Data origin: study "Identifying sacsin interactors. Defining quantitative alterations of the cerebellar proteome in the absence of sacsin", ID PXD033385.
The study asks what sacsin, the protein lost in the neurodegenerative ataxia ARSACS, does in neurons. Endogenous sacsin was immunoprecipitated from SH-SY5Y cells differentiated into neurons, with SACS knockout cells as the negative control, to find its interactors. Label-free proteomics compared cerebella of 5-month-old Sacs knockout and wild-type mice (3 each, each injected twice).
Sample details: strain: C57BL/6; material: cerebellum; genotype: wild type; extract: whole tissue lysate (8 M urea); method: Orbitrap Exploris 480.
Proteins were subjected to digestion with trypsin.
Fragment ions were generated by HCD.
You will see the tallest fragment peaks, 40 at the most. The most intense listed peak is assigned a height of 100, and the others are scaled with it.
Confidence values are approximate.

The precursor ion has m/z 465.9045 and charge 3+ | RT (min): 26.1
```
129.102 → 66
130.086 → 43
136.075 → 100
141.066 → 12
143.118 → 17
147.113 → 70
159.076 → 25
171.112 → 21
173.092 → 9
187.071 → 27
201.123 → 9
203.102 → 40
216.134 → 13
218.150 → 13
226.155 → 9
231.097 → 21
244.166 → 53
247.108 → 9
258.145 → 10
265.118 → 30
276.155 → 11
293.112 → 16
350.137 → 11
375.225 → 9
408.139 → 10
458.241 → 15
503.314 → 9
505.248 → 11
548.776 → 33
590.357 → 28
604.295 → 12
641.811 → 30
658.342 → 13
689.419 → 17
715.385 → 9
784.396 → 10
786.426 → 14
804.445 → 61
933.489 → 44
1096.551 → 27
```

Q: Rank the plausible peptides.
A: LGEYEDVSKVEK
Probability: 99%
Could also be: nothing close

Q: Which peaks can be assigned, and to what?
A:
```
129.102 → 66 [y1-H2O+]
130.086 → 43 [y1-NH3+]
136.075 → 100 [imm(Y)]
141.066 → 12 [unassigned]
143.118 → 17 [a2+]
147.113 → 70 [y1+]
159.076 → 25 [int. GE-CO]
171.112 → 21 [b2+]
173.092 → 9 [unassigned]
187.071 → 27 [int. GE]
201.123 → 9 [unassigned]
203.102 → 40 [unassigned]
216.134 → 13 [int. SK]
218.150 → 13 [unassigned]
226.155 → 9 [unassigned]
231.097 → 21 [unassigned]
244.166 → 53 [unassigned]
247.108 → 9 [unassigned]
258.145 → 10 [y2-H2O+]
265.118 → 30 [int. EY-CO]
276.155 → 11 [y2+]
293.112 → 16 [int. EY]
350.137 → 11 [int. GEY]
375.225 → 9 [y3+]
408.139 → 10 [int. YED]
458.241 → 15 [y8-H2O++]
503.314 → 9 [y4+]
505.248 → 11 [unassigned]
548.776 → 33 [y9++]
590.357 → 28 [y5+]
604.295 → 12 [y10-H2O++]
641.811 → 30 [y11++]
658.342 → 13 [unassigned]
689.419 → 17 [y6+]
715.385 → 9 [unassigned]
784.396 → 10 [unassigned]
786.426 → 14 [y7-H2O+]
804.445 → 61 [y7+]
933.489 → 44 [y8+]
1096.551 → 27 [y9+]
```

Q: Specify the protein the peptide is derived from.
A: Tubulin-folding cofactor B (Tbcb, Q9D1E6, Mus musculus), residues 95 to 106.

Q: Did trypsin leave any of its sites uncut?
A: Yes: after K9 (1 in all).

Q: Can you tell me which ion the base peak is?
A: That peak, m/z 136.075, is imm(Y): the immonium ion of tyrosine.